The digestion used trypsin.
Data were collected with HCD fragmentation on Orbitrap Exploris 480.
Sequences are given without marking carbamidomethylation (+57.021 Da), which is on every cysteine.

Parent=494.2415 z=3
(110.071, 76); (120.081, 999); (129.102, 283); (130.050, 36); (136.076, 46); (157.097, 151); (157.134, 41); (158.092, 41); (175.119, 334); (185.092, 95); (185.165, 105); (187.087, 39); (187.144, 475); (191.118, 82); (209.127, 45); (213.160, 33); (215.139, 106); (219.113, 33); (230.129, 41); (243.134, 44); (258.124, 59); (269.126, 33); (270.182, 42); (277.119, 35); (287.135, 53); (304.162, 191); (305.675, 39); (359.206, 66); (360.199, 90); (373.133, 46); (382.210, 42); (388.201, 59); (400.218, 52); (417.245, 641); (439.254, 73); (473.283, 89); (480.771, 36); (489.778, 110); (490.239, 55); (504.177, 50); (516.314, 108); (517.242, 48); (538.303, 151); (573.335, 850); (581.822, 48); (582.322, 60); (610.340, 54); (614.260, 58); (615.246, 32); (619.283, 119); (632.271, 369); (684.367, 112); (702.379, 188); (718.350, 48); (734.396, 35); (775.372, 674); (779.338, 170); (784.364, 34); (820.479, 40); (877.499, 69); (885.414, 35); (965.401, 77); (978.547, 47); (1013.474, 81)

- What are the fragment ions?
  175.119 is y1 | 304.162 is y2 | 417.245 is y3 | 209.127 is y3^2 | 516.314 is y4 | 573.335 is y5 | 702.379 is y6 | 388.201 is b3 | 517.242 is b4 | 632.271 is b5 | 779.338 is b6 | 965.401 is b8 | 158.092 is y1-NH3 | 287.135 is y2-NH3 | 400.218 is y3-NH3 | 684.367 is y6-H2O | 614.260 is b5-H2O | 615.246 is b5-NH3 | 129.102 is internal GV-CO | 157.097 is internal GV | 185.165 is internal VL-CO | 213.160 is internal VL | 215.139 is internal LE-CO | 243.134 is internal LE | 270.182 is internal GVL | 277.119 is internal FE | 373.133 is internal QED | 504.177 is internal MQED | 120.081 is F immonium

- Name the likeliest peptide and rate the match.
  KMQEDFEGVLER, near certain

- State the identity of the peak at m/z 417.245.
  Peak at m/z 417.245, assigned y3: the last 3 residues (LER), charge 1+.

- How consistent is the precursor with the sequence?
  The deviation from the calculated m/z of 494.2415 is -0.1 ppm.

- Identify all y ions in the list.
  y1, y2, y3, y4, y5 and y6.

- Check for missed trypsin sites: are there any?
  Count: 1. Location: after K1.